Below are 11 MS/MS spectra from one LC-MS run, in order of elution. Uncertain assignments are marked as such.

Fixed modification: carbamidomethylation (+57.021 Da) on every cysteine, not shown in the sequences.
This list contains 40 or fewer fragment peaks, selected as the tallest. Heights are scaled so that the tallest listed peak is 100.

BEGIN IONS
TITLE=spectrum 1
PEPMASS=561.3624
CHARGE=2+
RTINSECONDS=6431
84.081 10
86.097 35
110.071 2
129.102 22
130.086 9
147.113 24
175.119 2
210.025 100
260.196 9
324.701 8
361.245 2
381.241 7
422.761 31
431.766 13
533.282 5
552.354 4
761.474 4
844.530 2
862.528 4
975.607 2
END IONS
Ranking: {"GRLHLALTLK": "90%"}
Modifications: none
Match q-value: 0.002
Assigned peaks:
- 84.081: K-NH3 immonium
- 86.097: L/I immonium
- 110.071: H immonium
- 129.102: y1-H2O
- 130.086: y1-NH3
- 147.113: y1
- 260.196: y2
- 324.701: b6 2+
- 361.245: y3
- 381.241: b7 2+
- 422.761: b8-H2O 2+
- 431.766: b8 2+
- 552.354: prec-H2O 2+
- 761.474: b7
- 862.528: b8
- 975.607: b9

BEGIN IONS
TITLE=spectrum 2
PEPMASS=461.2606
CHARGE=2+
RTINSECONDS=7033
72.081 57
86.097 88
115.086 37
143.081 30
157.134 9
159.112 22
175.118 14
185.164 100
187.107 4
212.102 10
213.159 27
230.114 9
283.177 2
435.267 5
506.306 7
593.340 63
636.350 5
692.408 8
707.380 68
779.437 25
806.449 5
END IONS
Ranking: {"AASVSAIFR": "99%"}
Modifications: none
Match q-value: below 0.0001
Assigned peaks:
- 72.081: V immonium
- 86.097: L/I immonium
- 115.086: a2
- 143.081: b2
- 159.112: int SV-CO
- 175.118: y1
- 187.107: int SV
- 212.102: b3-H2O
- 230.114: b3
- 435.267: y3
- 506.306: y4
- 593.340: y5
- 692.408: y6
- 779.437: y7

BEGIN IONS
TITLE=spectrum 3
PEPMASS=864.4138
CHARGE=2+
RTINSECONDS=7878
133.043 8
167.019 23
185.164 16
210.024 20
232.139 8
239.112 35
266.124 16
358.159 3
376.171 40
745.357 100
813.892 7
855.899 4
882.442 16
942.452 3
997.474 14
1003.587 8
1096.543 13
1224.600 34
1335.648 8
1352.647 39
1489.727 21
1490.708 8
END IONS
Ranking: {"THHQQVDFNIFEGR": "99%"}
Modifications: none
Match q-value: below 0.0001
Assigned peaks:
- 232.139: y2
- 239.112: b2
- 266.124: int HQ
- 358.159: b3-H2O
- 376.171: b3
- 745.357: y12 2+
- 813.892: y13 2+
- 855.899: prec-NH3 2+
- 882.442: y7
- 997.474: y8
- 1096.543: y9
- 1224.600: y10
- 1335.648: y11-NH3
- 1352.647: y11
- 1489.727: y12

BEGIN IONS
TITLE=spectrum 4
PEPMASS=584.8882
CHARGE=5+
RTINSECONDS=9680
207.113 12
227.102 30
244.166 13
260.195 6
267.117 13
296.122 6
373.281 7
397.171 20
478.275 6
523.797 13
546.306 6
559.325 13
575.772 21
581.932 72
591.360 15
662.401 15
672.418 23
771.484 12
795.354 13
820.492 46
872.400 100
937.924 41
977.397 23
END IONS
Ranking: {"MYKNIVDGDHRMEPGMPESFNVLIK": "90%"}
Modifications: none
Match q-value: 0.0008
Assigned peaks:
- 227.102: int EP
- 260.195: y2
- 267.117: a2
- 373.281: y3
- 523.797: y9 2+
- 581.932: b15 3+
- 795.354: b13 2+
- 820.492: y7
- 872.400: b15 2+
- 937.924: b16 2+

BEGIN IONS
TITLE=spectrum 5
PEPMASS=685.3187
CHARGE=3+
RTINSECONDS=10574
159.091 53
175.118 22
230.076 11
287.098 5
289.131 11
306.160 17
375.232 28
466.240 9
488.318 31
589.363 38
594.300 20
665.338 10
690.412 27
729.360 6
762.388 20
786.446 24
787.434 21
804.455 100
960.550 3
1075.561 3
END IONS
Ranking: {"WFDDDSVNDGVNTTISLR": "90%"}
Modifications: none
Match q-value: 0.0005
Assigned peaks:
- 159.091: W immonium
- 175.118: y1
- 230.076: int ND
- 287.098: int NDG
- 306.160: a2
- 375.232: y3
- 488.318: y4
- 589.363: y5
- 690.412: y6
- 786.446: y7-H2O
- 787.434: y7-NH3
- 804.455: y7
- 960.550: y9
- 1075.561: y10

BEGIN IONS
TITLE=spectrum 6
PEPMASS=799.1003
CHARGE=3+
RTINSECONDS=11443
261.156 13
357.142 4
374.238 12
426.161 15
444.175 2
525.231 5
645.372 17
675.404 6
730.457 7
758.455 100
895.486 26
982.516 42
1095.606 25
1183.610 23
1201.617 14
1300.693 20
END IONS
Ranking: {"RFEVLIPSDGSVISGYTTVINK": "90%"}
Modifications: none
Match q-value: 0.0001
Assigned peaks:
- 261.156: y2
- 357.142: int PSDG
- 374.238: y3
- 444.175: int PSDGS
- 645.372: b5
- 675.404: y6
- 730.457: a6
- 758.455: b6
- 895.486: y8
- 982.516: y9
- 1095.606: y10
- 1183.610: b11-H2O
- 1201.617: b11
- 1300.693: b12

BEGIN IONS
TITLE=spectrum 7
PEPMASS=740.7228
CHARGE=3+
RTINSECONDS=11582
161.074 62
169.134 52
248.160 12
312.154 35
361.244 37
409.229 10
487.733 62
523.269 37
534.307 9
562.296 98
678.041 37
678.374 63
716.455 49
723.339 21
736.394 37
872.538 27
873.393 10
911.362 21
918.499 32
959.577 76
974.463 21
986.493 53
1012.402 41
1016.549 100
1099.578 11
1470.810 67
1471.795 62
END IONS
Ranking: {"GMPVDIHPEEGVSGVELILTK": "90%"}
Modifications: none
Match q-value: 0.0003
Assigned peaks:
- 161.074: a2
- 248.160: y2
- 312.154: int PVD
- 361.244: y3
- 562.296: int PVDIH
- 678.041: y19 3+
- 678.374: y13-H2O 2+
- 716.455: y6
- 872.538: y8
- 918.499: y17 2+
- 959.577: y9
- 1016.549: y19 2+
- 1470.810: y14

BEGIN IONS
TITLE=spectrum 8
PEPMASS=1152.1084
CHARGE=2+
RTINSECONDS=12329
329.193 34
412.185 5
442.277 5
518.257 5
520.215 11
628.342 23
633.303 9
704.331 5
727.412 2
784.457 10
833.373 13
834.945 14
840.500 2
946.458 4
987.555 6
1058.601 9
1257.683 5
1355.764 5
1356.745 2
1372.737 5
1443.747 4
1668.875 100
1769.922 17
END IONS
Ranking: {"AVSYLTPQADQAAFLVGEIPGR": "99%"}
Modifications: none
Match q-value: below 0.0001
Assigned peaks:
- 329.193: y3
- 412.185: int PQAD
- 442.277: y4
- 628.342: y6
- 727.412: y7
- 834.945: y16 2+
- 840.500: y8
- 987.555: y9
- 1058.601: y10
- 1257.683: y12
- 1372.737: y13
- 1443.747: y14
- 1668.875: y16
- 1769.922: y17

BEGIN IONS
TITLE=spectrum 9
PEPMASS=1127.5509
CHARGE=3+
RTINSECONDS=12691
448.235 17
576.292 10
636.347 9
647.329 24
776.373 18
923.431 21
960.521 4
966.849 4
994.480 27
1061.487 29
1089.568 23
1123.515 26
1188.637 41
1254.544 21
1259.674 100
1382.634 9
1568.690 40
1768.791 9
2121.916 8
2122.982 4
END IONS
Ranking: {"HALGLGSPNIEVAPAGQSLGEQMEAFEAQCLR": "99%"}
Modifications: only the fixed ones
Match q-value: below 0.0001
Assigned peaks:
- 448.235: y3
- 576.292: y4
- 636.347: b7
- 647.329: y5
- 776.373: y6
- 923.431: y7
- 960.521: b10
- 994.480: y8
- 1061.487: y19 2+
- 1089.568: b11
- 1123.515: y9
- 1188.637: b12
- 1254.544: y10
- 1259.674: b13
- 1382.634: y11
- 1568.690: y13
- 1768.791: y15

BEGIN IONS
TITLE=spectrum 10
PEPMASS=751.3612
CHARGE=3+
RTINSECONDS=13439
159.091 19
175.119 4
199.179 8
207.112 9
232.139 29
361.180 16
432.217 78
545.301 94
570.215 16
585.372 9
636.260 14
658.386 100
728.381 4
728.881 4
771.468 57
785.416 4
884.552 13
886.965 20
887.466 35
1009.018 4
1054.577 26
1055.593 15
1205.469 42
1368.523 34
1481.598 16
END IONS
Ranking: {"TGAGSFDPQNDDYLILLAEGR": "90%"}
Modifications: none
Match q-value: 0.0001
Assigned peaks:
- 175.119: y1
- 232.139: y2
- 361.180: y3
- 432.217: y4
- 545.301: y5
- 570.215: int PQNDD
- 636.260: b7
- 658.386: y6
- 771.468: y7
- 884.552: y8
- 1205.469: b12
- 1368.523: b13
- 1481.598: b14

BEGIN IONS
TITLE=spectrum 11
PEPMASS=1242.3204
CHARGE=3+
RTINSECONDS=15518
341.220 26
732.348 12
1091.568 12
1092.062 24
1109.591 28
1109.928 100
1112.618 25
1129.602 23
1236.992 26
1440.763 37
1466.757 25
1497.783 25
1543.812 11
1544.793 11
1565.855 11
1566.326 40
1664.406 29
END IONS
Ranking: {"[Gln->pyro-Glu]-QMGVPVHINIEEIRKPELDAMLVAQSVAQQLER": "60%"}
Assigned peaks:
- 341.220: int INI
- 732.348: b7
- 1091.568: b19 2+
- 1092.062: b19 2+ iso1
- 1129.602: y10
- 1440.763: y25 2+
- 1543.812: y14
- 1565.855: y27 2+

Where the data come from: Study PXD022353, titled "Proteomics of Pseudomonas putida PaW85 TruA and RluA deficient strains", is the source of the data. Sample from Pseudomonas putida KT2440. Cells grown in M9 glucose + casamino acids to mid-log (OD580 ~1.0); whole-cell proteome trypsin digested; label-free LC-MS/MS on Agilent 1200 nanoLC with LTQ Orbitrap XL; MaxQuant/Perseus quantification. Conditions of this sample: strain: PaW85 (KT2440 isogenic); material: whole cells; genotype: rluA deletion; medium: M9 glucose + casamino acids; time: mid-log phase. Protease: trypsin. The spectra were recorded on LTQ Orbitrap XL.